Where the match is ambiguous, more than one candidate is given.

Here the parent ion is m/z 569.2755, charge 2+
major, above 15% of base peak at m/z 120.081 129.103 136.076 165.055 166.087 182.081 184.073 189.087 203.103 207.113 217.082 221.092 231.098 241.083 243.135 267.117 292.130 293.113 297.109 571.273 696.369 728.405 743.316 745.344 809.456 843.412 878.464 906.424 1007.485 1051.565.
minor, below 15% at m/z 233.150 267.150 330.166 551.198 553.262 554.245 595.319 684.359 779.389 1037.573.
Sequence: QELEALGSQY (probable)
Mods: none; Formula: C49H76N12O19; Precursor error: +1.3 ppm; Share of listed intensity explained: 31%; Bond coverage: 3 of 9; Order not shown by the fragments: Q1-A5, G7-Q9
Fragment matches: 182.081 y1, 571.273 b5, 684.359 b6, 292.130 y2-H2O, 293.113 y2-NH3, 241.083 b2-NH3, 553.262 b5-H2O, 554.245 b5-NH3, 136.076 imm. Y

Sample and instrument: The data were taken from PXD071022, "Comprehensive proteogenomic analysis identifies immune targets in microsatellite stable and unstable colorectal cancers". Sample origin: Homo sapiens. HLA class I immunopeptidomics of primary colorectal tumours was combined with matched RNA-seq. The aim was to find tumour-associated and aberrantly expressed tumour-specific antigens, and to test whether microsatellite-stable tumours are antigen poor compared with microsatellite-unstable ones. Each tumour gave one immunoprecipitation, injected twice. Recorded for this sample: material: primary tumor tissue (sigmoid colon); clinical group: colon adenocarcinoma; extract: HLA class I peptides (W6/32 immunoprecipitation). The peptides were not produced by a protease digestion step. Spectra were acquired on Orbitrap Ascend.